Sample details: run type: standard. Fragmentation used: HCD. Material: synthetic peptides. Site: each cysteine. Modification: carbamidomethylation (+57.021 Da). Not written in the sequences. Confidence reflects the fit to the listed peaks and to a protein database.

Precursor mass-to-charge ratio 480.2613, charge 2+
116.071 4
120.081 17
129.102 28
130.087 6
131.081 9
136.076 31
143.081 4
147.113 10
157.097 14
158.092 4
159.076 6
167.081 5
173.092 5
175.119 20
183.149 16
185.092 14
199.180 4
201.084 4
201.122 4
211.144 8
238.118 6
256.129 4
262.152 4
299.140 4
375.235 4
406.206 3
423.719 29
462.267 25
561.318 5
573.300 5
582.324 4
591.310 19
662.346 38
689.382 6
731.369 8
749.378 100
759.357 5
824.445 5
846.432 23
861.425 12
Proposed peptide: LPSAESLSR
Est. probability: 99%
Formula: C40H70N12O15
Theoretical neutral mass: 958.5084 Da
Share of listed intensity explained: 70%
Backbone bonds with an ion: 8 of 8
Residues the ladder does not order: none
Assigned peaks:
| m/z | ion |
|---|---|
| 131.081 | internal-SA-CO |
| 157.097 | internal-PS-CO |
| 158.092 | y1-NH3 |
| 159.076 | internal-SA |
| 167.081 | internal-PS-H2O |
| 175.119 | y1 |
| 183.149 | a2 |
| 185.092 | internal-PS |
| 201.122 | internal-SL |
| 211.144 | b2 |
| 238.118 | internal-PSA-H2O |
| 256.129 | internal-PSA |
| 262.152 | y2 |
| 375.235 | y3 |
| 423.719 | y8++ |
| 462.267 | y4 |
| 573.300 | y5-H2O |
| 591.310 | y5 |
| 662.346 | y6 |
| 731.369 | y7-H2O |
| 749.378 | y7 |
| 846.432 | y8 |